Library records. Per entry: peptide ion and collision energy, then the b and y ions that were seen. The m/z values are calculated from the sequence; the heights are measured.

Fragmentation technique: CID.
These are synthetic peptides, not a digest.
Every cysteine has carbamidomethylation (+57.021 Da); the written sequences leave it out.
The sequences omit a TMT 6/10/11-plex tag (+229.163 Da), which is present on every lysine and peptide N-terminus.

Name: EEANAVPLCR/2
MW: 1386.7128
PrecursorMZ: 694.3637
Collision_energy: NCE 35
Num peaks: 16
335.150 2 y2
359.213 15 b1
448.234 1 y3
488.255 25 b2
545.286 54 y4
559.292 9 b3
644.355 10 y5
673.335 22 b4
715.392 9 y6
744.373 62 b5
829.435 14 y7
843.441 100 b6
900.472 32 y8
1029.515 21 y9
1053.578 6 b8
1213.608 7 b9

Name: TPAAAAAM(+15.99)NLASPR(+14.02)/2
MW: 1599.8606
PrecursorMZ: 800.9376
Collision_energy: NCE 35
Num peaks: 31
286.187 7 y2
331.218 69 b1
373.219 10 y3
428.271 2 b2
444.257 9 y4
445.232 2 y8(2+)
480.750 2 y9(2+)
499.308 15 b3
516.269 5 y10(2+)
551.787 2 y11(2+)
557.341 5 y5
570.345 20 b4
587.306 2 y12(2+)
635.832 18 y13(2+)
641.382 18 b5
671.383 10 y6
712.419 20 b6
783.456 44 b7
818.419 8 y7
889.456 15 y8
930.492 5 b8
960.493 18 y9
1031.530 16 y10
1044.535 4 b9
1102.567 10 y11
1157.619 9 b10
1173.604 3 y12
1228.656 10 b11
1270.657 100 y13
1315.688 14 b12
1412.740 3 b13

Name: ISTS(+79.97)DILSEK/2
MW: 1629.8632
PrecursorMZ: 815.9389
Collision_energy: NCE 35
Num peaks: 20
343.254 47 b1
376.276 100 y1
430.286 16 b2
505.318 32 y2
531.334 16 b3
550.776 2 y7(2+)
592.350 66 y3
601.299 22 y8(2+)
644.815 9 y9(2+)
698.332 13 b4
705.434 52 y4
818.518 19 y5
926.443 24 b6
933.545 58 y6
1039.527 23 b7
1100.544 7 y7
1126.559 4 b8
1201.591 4 y8
1255.602 22 b9
1288.624 16 y9

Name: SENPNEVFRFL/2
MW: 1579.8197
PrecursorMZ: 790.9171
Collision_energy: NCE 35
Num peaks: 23
279.170 4 y2
317.202 15 b1
341.208 3 y5(2+)
405.729 1 y6(2+)
435.271 8 y3
446.245 57 b2
560.288 67 b3
568.298 3 y9(2+)
582.340 14 y4
632.820 2 y10(2+)
651.836 100 b9(2+)
657.341 7 b4
681.408 57 y5
725.370 46 b10(2+)
771.383 15 b5
810.451 6 y6
900.426 85 b6
924.494 6 y7
999.494 55 b7
1021.547 80 y8
1135.589 70 y9
1146.563 21 b8
1264.632 17 y10

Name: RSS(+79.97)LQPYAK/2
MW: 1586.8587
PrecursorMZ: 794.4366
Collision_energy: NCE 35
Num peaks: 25
376.276 22 y1
377.197 3 b4(2+)
386.271 8 b1
418.247 2 y5(2+)
441.226 2 b5(2+)
447.313 9 y2
473.303 6 b2
474.789 2 y6(2+)
489.752 2 b6(2+)
558.289 3 y7(2+)
571.284 1 b7(2+)
601.805 3 y8(2+)
606.802 14 b8(2+)
610.376 4 y3
640.302 3 b3
707.429 100 y4
753.386 13 b4
835.488 12 y5
881.444 56 b5
948.572 24 y6
978.497 1 b6
1115.570 6 y7
1141.560 5 b7
1202.602 4 y8
1212.598 11 b8

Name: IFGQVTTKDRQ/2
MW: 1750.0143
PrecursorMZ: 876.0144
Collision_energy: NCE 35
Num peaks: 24
303.178 20 y2
343.254 36 b1
418.204 5 y3
490.323 19 b2
538.817 2 y7(2+)
547.344 11 b3
602.846 4 y8(2+)
631.357 7 y9(2+)
667.416 5 b8(2+)
675.403 29 b4
704.891 12 y10(2+)
724.929 43 b9(2+)
774.471 31 b5
775.462 11 y4
802.980 100 b10(2+)
976.567 4 b7
977.558 33 y6
1076.626 17 y7
1204.685 2 y8
1261.706 36 y9
1333.824 1 b8
1408.775 54 y10
1448.851 61 b9
1604.952 4 b10

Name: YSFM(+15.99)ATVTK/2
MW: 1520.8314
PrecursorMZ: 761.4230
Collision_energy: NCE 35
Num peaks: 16
376.276 58 y1
393.234 55 b1
477.323 100 y2
480.266 32 b2
576.392 43 y3
627.334 37 b3
677.440 47 y4
748.477 45 y5
774.369 24 b4
845.406 23 b5
895.512 20 y6
946.454 22 b6
1042.580 20 y7
1045.523 40 b7
1129.612 49 y8
1146.570 32 b8

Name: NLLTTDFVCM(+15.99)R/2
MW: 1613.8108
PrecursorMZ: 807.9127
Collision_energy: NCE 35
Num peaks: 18
344.213 17 b1
457.297 20 b2
482.185 2 y3
570.381 26 b3
581.253 1 y4
671.429 12 b4
728.322 55 y5
772.477 3 b5
843.349 4 y6
887.504 100 b6
944.396 6 y7
1034.572 10 b7
1045.444 15 y8
1133.640 16 b8
1158.528 11 y9
1271.612 7 y10
1293.671 5 b9
1440.706 2 b10

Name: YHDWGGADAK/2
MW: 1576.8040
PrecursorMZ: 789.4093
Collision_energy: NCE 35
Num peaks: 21
376.276 33 y1
393.234 15 b1
447.313 73 y2
473.224 19 b6(2+)
530.292 14 b2
562.340 11 y3
593.296 5 y9(2+)
601.775 5 b9(2+)
633.377 5 y4
645.319 100 b3
690.398 12 y5
747.420 29 y6
831.399 10 b4
888.420 11 b5
933.499 88 y7
945.442 3 b6
1016.479 7 b7
1048.526 19 y8
1131.506 63 b8
1185.585 16 y9
1202.543 12 b9

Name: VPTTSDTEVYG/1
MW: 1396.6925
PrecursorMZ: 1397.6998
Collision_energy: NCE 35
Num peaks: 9
527.339 2 b3
628.387 4 b4
715.419 5 b5
830.446 57 b6
931.493 11 b7
1060.536 89 b8
1069.468 20 y10
1159.604 100 b9
1322.668 61 b10

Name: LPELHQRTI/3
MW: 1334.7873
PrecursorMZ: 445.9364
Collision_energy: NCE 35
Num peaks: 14
327.688 60 y5(2+)
343.254 13 b1
384.230 100 y6(2+)
389.251 14 y3
410.250 22 b5(2+)
474.279 5 b6(2+)
497.277 5 y8(2+)
517.309 63 y4
552.330 3 b7(2+)
569.350 90 b3
602.854 2 b8(2+)
654.368 19 y5
682.434 35 b4
767.452 1 y6

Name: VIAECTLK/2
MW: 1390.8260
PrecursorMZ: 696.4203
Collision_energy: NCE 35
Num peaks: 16
329.239 63 b1
375.723 1 y4(2+)
376.276 40 y1
442.323 46 b2
475.763 1 y6(2+)
489.360 18 y2
513.360 33 b3
590.407 22 y3
642.402 48 b4
750.438 51 y4
802.433 14 b5
879.481 41 y5
903.481 18 b6
950.518 83 y6
1016.565 19 b7
1063.602 100 y7

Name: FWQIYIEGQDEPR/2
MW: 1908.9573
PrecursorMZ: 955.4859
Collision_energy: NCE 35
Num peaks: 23
272.172 14 y2
377.239 36 b1
401.214 24 y3
516.241 6 y4
553.759 3 y9(2+)
563.318 19 b2
644.300 4 y5
691.377 100 b3
701.321 95 y6
767.370 6 y12(2+)
804.461 83 b4
830.364 24 y7
943.448 23 y8
967.524 45 b5
1080.608 35 b6
1106.511 68 y9
1209.651 71 b7
1219.595 44 y10
1266.672 10 b8
1347.654 21 y11
1509.758 49 b10
1533.733 44 y12
1638.800 46 b11